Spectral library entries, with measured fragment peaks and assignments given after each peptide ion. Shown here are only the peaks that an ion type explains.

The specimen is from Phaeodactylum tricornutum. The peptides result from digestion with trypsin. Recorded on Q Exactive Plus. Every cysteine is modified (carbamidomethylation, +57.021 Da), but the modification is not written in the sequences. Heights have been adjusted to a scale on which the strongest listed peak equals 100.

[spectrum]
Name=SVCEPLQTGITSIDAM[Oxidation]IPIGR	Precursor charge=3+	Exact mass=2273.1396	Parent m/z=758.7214
(159.076 m/z, 6) [TG internal]
(159.112 m/z, 46) [a2]
(171.076 m/z, 5) [TS-18 internal]
(173.128 m/z, 10) [SI-28 internal]
(175.118 m/z, 19) [y1]
(183.149 m/z, 16) [PL-28 internal]
(187.107 m/z, 27) [b2]
(189.087 m/z, 5) [TS internal]
(201.123 m/z, 10) [SI internal]
(211.143 m/z, 12) [PL internal]
(229.119 m/z, 6) [ID internal]
(232.140 m/z, 15) [y2]
(262.084 m/z, 13) [CE-28 internal]
(290.080 m/z, 25) [CE internal]
(334.106 m/z, 10) [DAM[Oxidation] internal]
(339.202 m/z, 30) [PLQ internal]
(347.137 m/z, 19) [b3]
(387.132 m/z, 6) [CEP internal]
(425.251 m/z, 12) [y4-17]
(442.276 m/z, 100) [y4]
(476.180 m/z, 12) [b4]
(497.270 m/z, 6) [PLQTG internal]
(555.361 m/z, 21) [y5]
(610.357 m/z, 7) [PLQTGI internal]
(638.398 m/z, 11) [y6-64]
(686.316 m/z, 6) [b6]
(702.396 m/z, 18) [y6]
(709.435 m/z, 19) [y7-64]
(773.433 m/z, 28) [y7]
(814.376 m/z, 7) [b7]
(824.461 m/z, 40) [y8-64]
(871.425 m/z, 7) [y8-17]
(888.458 m/z, 56) [y8]
(954.436 m/z, 6) [b9-18]
(972.436 m/z, 11) [b9]
(1001.540 m/z, 14) [y9]
(1024.579 m/z, 16) [y10-64]
(1088.573 m/z, 17) [y10]
(1125.625 m/z, 19) [y11-64]
(1189.623 m/z, 20) [y11]
Reliability: 99%